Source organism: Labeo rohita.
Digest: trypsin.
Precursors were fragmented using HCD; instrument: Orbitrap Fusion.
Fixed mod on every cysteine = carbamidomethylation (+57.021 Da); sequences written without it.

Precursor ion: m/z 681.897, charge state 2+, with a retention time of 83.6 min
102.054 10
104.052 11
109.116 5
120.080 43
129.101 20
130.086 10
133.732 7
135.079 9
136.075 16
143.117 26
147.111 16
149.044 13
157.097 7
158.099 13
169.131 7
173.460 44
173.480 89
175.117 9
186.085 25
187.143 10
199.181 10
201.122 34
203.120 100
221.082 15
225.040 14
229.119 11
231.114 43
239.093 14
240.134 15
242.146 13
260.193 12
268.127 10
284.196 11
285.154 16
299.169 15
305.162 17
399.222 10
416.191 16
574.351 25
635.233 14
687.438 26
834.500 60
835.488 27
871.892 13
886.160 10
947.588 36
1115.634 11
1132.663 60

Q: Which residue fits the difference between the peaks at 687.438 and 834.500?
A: The difference is 147.062, which corresponds to phenylalanine (F), residue mass 147.068.

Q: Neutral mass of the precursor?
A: 1361.779 Da = 2 × (m/z − 1.00728).

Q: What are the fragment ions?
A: y1 +K at 147.111, y2 +L at 260.193, y6 at 574.351, y7 +L at 687.438, y8 +F at 834.500, y9 +I at 947.588, y11 +GQ at 1132.663, b2 +MV at 231.114, b4 +GQ at 416.191, y1-H2O at 129.101, y1-NH3 at 130.086, y11-NH3 at 1115.634, a2 at 203.120, int. VG at 157.097, int. GQ at 186.085, int. SI at 201.122, int. QI at 242.146, int. VGQ at 285.154, int. GQI at 299.169, immonium M at 104.052, immonium F at 120.080

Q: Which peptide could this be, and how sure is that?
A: {"MVGQIFLGGSILK": "99%"}